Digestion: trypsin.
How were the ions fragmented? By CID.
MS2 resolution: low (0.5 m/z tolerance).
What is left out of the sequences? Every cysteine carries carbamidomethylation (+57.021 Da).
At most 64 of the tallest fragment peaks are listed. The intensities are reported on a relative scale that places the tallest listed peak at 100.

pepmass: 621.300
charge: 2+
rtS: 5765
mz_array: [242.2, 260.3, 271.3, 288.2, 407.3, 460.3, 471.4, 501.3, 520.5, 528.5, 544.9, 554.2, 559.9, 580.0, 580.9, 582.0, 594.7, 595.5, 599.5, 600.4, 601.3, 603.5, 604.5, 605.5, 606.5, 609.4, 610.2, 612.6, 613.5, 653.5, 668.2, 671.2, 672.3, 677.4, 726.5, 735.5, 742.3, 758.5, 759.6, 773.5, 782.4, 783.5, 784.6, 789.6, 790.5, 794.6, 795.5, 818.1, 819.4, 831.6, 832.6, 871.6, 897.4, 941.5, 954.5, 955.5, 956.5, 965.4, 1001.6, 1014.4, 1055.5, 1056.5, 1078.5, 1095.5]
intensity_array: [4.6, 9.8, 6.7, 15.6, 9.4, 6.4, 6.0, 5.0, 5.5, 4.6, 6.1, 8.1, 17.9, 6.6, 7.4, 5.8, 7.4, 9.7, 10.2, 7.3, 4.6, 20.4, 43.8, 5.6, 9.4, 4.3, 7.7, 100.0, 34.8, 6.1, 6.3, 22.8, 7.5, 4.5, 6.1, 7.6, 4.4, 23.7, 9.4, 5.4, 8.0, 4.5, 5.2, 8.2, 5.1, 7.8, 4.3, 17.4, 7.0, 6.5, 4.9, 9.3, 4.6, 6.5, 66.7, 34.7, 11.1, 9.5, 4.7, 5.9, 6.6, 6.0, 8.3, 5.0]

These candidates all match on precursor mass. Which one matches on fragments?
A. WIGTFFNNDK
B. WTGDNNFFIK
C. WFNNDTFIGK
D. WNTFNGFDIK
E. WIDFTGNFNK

Answer: B

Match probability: 99%
Matched peaks: 260.3 y2 +IK, 407.3 y3 +F, 554.2 y4 +F, 782.4 y6 +NN, 897.4 y7 +D, 954.5 y8 +G, 1055.5 y9 +T, 288.2 b2 +WT, 460.3 b4 +GD, 1095.5 b9, 242.2 y2-H2O, 671.2 b6-NH3, 965.4 b8-NH3, 1078.5 b9-NH3, 612.6 parent-H2O²⁺, 672.3 b6-NH3 iso1, 783.5 y6 iso1, 955.5 y8 iso1